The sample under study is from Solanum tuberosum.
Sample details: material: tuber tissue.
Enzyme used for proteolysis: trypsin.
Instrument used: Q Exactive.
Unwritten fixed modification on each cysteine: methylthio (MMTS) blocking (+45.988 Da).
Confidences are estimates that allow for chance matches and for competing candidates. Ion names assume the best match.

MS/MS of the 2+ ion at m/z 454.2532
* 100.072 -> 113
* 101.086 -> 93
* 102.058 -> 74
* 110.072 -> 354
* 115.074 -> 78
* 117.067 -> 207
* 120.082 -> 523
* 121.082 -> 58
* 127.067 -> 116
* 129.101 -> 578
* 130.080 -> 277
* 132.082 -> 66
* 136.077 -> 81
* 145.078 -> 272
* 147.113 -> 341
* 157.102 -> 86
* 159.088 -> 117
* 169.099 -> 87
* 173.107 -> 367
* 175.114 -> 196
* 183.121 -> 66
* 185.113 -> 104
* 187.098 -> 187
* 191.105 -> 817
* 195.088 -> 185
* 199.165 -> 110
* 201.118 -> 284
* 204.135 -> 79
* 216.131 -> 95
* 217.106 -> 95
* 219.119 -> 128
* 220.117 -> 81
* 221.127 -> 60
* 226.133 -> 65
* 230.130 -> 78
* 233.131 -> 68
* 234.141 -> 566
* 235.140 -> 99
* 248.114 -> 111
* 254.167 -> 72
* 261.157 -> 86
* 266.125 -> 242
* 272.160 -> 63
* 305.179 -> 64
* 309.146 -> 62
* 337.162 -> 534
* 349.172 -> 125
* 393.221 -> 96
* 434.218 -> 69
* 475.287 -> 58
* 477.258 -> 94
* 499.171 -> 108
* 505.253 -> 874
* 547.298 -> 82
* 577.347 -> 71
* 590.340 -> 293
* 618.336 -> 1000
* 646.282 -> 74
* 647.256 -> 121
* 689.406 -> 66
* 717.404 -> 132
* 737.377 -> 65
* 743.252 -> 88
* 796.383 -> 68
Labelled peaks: 191.105 = y2 | 195.088 = b2 | 266.125 = b3 | 337.162 = b4 | 434.218 = b5 | 505.253 = b6 | 618.336 = b7 | 717.404 = b8 | 272.160 = y3-H2O | 248.114 = b3-H2O | 477.258 = a6 | 590.340 = a7 | 689.406 = a8 | 110.072 = Imm-H
Best match: HGAAPAIVTA
Posterior probability: 99%
PTMs: none
Molecular formula: C40H66N12O12
Error: -0.5 ppm
Explained intensity: 40%
Backbone bonds with an ion: 7 of 9
Organism: Solanum tuberosum